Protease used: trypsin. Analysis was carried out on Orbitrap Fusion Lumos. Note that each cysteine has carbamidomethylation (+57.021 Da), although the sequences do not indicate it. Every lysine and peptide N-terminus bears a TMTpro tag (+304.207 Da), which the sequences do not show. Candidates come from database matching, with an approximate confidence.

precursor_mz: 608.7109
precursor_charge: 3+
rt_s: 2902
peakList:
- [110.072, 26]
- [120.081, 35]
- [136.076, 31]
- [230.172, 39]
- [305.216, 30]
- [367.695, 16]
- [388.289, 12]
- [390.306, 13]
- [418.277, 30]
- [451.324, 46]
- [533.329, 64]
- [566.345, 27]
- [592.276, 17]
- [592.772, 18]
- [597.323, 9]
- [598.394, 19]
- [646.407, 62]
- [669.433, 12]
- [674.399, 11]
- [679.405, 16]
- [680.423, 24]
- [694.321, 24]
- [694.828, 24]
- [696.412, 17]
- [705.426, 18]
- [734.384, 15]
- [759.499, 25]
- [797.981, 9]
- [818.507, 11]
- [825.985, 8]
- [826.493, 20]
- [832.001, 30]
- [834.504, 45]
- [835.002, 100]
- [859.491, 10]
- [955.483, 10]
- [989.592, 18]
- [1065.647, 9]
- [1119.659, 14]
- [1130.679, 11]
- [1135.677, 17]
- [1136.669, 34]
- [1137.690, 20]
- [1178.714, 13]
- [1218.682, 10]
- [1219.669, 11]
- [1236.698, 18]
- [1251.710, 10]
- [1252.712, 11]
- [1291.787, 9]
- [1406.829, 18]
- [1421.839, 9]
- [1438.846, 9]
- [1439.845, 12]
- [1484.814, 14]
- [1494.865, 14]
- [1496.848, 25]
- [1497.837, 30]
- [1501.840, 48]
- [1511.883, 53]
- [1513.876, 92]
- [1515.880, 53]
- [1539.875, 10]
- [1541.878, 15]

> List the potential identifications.
IDILTELRDK
Estimated confidence: 99%

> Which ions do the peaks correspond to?
533.329 is b2, 451.324 is y1, 305.216 is intact tag, 418.277 is y4++, 759.499 is b4, 989.592 is b6, 705.426 is y3-NH3, 1406.829 is y9, 390.306 is a1, 1178.714 is y7, 818.507 is y4-NH3

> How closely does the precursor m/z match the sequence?
Compared with the calculated m/z (608.7077), the error amounts to +5.2 ppm.